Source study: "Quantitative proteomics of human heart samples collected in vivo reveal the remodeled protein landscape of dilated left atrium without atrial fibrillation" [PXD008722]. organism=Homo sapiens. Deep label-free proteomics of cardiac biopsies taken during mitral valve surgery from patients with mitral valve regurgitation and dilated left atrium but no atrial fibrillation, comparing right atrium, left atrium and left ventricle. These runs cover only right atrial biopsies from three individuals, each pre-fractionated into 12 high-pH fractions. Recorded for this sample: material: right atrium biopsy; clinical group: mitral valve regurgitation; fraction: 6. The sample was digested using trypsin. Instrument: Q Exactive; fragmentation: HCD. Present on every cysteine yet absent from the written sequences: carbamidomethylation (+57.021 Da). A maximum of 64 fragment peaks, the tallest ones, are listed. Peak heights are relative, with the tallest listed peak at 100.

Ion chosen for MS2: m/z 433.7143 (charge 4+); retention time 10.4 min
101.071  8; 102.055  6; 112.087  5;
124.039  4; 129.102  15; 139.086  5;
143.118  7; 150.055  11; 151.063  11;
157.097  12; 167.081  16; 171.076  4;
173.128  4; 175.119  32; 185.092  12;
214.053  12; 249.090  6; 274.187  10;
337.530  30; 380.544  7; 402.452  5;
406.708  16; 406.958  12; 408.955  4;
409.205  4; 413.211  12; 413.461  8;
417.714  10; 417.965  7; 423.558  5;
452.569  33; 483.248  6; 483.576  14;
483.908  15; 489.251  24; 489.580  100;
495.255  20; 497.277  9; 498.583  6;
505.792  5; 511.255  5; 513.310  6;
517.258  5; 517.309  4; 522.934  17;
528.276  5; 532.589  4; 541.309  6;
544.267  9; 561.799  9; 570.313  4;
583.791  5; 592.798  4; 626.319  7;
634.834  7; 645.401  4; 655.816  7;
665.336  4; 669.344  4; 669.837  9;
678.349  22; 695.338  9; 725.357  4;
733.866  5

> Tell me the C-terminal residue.
R, arginine.

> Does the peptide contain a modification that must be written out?
Yes, it carries oxidation on M2.

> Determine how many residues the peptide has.
13 residues.

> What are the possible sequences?
TM(ox)QSEETRVWHRR
Posterior probability: 0.99

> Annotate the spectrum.
  101.071 imm Q
  102.055 imm E
  112.087 imm R-NH3
  175.119 y1+
  185.092 b2-CH4SO+
  249.090 b2+
  337.530 y7+++
  380.544 y8+++
  417.714 prec-CH4SO++++
  417.965 prec-CH4SO++++ isotope
  423.558 y9+++
  452.569 y10+++
  495.255 y11+++
  497.277 y7-NH3++
  505.792 y7++
  544.267 y12+++
  561.799 y8-NH3++
  570.313 y8++
  626.319 y9-NH3++
  634.834 y9++
  669.344 y10-H2O++
  669.837 y10-NH3++
  678.349 y10++
  733.866 y11-NH3++

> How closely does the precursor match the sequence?
Computed m/z 433.7140, giving +0.6 ppm error.

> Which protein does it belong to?
Calcium/calmodulin-dependent protein kinase type II subunit delta (CAMK2D, Q13557), residues 446 to 458.